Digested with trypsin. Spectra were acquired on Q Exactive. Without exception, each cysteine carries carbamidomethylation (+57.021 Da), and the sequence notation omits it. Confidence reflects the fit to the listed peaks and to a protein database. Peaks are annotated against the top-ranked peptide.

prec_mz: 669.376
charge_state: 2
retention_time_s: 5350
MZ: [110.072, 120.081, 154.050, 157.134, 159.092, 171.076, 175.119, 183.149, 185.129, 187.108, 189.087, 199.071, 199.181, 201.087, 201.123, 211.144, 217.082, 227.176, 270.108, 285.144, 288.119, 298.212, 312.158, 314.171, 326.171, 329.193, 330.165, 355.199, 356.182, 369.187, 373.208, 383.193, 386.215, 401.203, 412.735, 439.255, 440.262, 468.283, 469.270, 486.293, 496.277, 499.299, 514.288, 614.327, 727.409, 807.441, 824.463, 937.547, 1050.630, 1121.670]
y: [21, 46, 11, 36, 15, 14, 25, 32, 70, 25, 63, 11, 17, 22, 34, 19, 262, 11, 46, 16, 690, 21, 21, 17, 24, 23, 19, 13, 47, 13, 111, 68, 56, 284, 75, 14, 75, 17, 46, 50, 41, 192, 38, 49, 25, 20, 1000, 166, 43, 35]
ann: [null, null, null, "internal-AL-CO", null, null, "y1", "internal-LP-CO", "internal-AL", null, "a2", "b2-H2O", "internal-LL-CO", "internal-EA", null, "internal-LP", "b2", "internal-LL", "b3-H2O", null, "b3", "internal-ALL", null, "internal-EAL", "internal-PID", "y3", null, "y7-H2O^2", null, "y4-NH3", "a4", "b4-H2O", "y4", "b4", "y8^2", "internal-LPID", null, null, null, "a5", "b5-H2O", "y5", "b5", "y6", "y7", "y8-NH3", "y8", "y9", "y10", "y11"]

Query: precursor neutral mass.
1336.737 Da, i.e. (m/z − 1.00728) × 2.

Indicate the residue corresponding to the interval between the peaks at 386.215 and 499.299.
The residue mass of leucine or isoleucine (L/I) is 113.084, which matches the gap of 113.084.

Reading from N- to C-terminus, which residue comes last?
Arginine, i.e. R.

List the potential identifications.
SEALLPIDLGPGR
Probability correct: 99%